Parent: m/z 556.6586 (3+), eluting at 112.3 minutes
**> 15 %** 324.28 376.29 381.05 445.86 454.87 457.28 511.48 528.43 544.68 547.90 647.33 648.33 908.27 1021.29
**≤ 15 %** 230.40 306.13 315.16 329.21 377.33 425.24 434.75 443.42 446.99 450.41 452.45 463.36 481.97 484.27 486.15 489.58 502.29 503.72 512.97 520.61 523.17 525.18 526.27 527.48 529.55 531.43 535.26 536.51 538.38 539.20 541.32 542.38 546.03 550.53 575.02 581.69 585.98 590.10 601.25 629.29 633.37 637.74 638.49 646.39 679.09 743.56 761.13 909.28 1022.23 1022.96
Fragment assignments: 376.29 y(1), 463.36 y(2), 647.33 y(4), 324.28 y(4) 2+, 908.27 b(6), 511.48 b(7) 2+, 629.29 y(4)-H2O, 541.32 b(3)-H2O, 637.74 b(10)-H2O 2+, 381.05 y(5) 2+ or b(5) 2+, 377.33 y(1) isotope, 648.33 y(4) isotope, 909.28 b(6) isotope
Proposed peptides:
  (+229.16)-LTDTTFLPSSK(+229.16) 99%
Chemical formula: C70[13C]8H128N14[15N]2O23 | Theoretical neutral mass: 1666.9547 Da | Error: -0.5 ppm | Share of listed intensity explained: 43% | Protein match: WD repeat and coiled-coil-containing protein (WDCP, Q9H6R7) | Residues: 408-418 | Taxon: Homo sapiens | Observed mass: 1666.954 Da | Residues whose order the peaks leave open: L1-F6, P8-S9

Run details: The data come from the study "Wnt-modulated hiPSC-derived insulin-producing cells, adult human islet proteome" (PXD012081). Material from Homo sapiens was analysed. Conditions of this sample: run type: fraction series; material: hiPSC-derived pancreatic endocrine cells and adult pancreatic islets (mixed in TMT pool); extract: basic pH reversed-phase peptide fraction. Peptides were generated by digestion with trypsin. Instrument: Orbitrap Fusion, CID. Low-resolution MS/MS; allow 0.5 m/z on fragment masses.